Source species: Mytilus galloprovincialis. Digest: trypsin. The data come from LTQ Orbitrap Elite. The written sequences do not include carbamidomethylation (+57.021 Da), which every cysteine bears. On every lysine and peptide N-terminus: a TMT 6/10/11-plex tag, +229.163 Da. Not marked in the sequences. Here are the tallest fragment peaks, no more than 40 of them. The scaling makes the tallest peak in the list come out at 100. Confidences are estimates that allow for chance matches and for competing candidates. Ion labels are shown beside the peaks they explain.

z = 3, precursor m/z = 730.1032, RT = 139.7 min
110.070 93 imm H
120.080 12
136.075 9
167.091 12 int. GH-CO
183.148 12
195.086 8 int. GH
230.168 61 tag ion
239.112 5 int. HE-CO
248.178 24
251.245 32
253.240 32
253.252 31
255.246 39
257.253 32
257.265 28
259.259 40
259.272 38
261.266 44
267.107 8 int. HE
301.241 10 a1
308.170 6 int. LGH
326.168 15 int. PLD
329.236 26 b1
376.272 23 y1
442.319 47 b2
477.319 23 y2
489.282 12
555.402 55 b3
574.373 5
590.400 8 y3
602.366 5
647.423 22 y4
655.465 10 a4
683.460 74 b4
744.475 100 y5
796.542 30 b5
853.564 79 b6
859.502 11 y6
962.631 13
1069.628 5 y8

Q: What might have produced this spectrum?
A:
- VLIQLGHEPLDPGLTK (prob. 99%)

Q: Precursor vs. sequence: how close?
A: Calculation gives m/z 730.1084, hence an error of -7.1 ppm.

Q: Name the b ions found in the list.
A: b1, b2, b3, b4, b5 and b6.